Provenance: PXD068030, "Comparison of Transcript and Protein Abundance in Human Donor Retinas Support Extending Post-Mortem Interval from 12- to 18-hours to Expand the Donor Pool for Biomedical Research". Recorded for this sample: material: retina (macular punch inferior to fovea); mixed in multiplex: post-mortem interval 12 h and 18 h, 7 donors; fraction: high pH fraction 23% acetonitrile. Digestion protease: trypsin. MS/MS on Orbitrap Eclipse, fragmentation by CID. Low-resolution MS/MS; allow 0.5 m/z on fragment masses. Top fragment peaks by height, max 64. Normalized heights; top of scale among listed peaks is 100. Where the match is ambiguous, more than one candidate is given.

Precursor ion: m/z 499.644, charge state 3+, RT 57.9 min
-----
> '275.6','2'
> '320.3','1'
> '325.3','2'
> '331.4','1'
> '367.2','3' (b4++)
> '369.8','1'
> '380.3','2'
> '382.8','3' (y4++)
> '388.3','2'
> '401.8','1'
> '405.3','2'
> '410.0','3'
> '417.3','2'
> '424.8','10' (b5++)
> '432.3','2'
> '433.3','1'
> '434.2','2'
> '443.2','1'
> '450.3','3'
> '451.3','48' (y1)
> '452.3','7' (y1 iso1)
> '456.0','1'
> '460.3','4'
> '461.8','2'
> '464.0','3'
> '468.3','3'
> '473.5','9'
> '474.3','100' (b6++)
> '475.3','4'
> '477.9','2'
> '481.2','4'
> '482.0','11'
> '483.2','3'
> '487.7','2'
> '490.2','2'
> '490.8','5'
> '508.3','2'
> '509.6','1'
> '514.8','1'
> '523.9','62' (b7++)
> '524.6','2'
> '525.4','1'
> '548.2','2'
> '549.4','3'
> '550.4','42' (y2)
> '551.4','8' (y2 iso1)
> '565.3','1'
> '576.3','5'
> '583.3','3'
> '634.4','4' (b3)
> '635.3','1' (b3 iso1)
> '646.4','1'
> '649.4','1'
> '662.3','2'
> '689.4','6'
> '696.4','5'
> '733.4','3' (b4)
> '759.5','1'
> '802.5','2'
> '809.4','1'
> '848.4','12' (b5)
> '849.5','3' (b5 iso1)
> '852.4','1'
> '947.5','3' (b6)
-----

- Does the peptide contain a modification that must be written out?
  Yes. Modification(s): a TMTpro tag on the N-terminus and a TMTpro tag on K8.

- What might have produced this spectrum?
  * (tmtpro)-SEIVDVVK(tmtpro), probability 98%